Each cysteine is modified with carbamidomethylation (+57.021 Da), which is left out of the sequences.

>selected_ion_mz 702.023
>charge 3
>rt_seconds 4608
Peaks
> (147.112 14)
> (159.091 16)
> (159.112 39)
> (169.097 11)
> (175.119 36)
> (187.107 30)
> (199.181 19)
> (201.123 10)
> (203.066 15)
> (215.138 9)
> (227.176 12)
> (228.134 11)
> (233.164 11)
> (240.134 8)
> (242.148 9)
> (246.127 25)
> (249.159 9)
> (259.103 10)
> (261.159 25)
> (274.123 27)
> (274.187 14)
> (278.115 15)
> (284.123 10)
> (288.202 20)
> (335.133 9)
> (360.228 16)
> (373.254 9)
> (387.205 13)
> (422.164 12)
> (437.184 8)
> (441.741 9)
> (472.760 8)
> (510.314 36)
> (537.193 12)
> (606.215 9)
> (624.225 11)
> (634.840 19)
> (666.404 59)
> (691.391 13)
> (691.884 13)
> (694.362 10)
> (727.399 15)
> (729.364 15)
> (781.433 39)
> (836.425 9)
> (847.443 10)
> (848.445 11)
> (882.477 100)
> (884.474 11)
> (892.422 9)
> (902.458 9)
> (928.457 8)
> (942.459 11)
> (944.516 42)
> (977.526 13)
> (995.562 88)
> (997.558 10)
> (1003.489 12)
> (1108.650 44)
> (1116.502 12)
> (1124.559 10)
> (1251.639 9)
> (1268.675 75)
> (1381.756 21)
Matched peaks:
* 882.477 = y8
* 995.562 = y9
* 1268.675 = y11
* 666.404 = y6
* 1108.650 = y10
* 781.433 = y7
* 159.112 = a2
* 510.314 = y4
* 175.119 = y1
* 187.107 = b2
* 274.123 = internal IC
* 246.127 = internal IC-CO
* 1381.756 = y12
* 634.840 = y11++
* 199.181 = internal IL-CO
* 278.115 = internal NY
* 203.066 = internal SD
* 274.187 = y2
* 387.205 = internal ICI
* 422.164 = internal SGNY
* 227.176 = internal IL
* 169.097 = b2-H2O
* 259.103 = internal SGN
* 284.123 = b3-H2O
* 373.254 = y3
* 1251.639 = y11-NH3
* 215.138 = internal LT
* 335.133 = internal GNY
* 441.741 = y8++
* 437.184 = internal YIC
Peptide: VSDSGNYICILTDGVHVVR
Probability correct: 99%
Competing matches: nothing close
Modified residues: only the fixed ones
Matched intensity: 66%
Neutral mass: 2103.047 Da

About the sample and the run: Sample: Nasonia vitripennis. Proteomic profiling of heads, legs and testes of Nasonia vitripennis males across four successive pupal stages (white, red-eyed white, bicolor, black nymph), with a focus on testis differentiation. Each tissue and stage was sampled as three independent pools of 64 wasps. For digestion, trypsin was used. Instrument = Q Exactive HF.